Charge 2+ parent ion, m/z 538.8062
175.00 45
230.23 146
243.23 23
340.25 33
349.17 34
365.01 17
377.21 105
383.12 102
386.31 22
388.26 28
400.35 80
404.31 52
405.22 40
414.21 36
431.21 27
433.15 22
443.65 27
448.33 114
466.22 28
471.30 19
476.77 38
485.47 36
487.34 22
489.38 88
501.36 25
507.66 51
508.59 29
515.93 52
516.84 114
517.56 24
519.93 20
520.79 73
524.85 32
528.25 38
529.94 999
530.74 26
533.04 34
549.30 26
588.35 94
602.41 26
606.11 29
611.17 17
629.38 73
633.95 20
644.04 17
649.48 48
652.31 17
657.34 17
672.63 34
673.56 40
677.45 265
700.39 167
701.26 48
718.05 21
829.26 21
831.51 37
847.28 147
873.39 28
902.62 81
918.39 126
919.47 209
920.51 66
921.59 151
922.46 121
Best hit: [TMT6plex]-FATGAPGAR (very strong)
Formula: C45[13C]4H78N13[15N]O13
Calculated monoisotopic mass: 1075.5977 Da
Mass error: +0.1 ppm
Intensity explained: 47%
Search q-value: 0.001
Measured neutral mass: 1075.598 Da
Order taken from the database: P6-G7
Fragment annotation: 529.94 = parent-H2O 2+, 677.45 = b(5), 700.39 = y(8), 448.33 = b(2), 377.21 = b(1), 588.35 = b(4)-H2O, 902.62 = b(8), 400.35 = y(4), 629.38 = y(7), 701.26 = y(8) isotope, 649.48 = a(5), 528.25 = y(6), 831.51 = b(7), 549.30 = b(3), 471.30 = y(5)

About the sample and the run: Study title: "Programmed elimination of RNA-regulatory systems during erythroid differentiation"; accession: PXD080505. Species in the dataset: Homo sapiens and Mus musculus. The sample: material: sorted blood reticulocytes; method: TMT multiplexed, SPS-MS3 with FAIMS; fraction: BPRP fraction 08. Digestion: trypsin. Fragmentation = CID. Fragment tolerance: 0.5 m/z.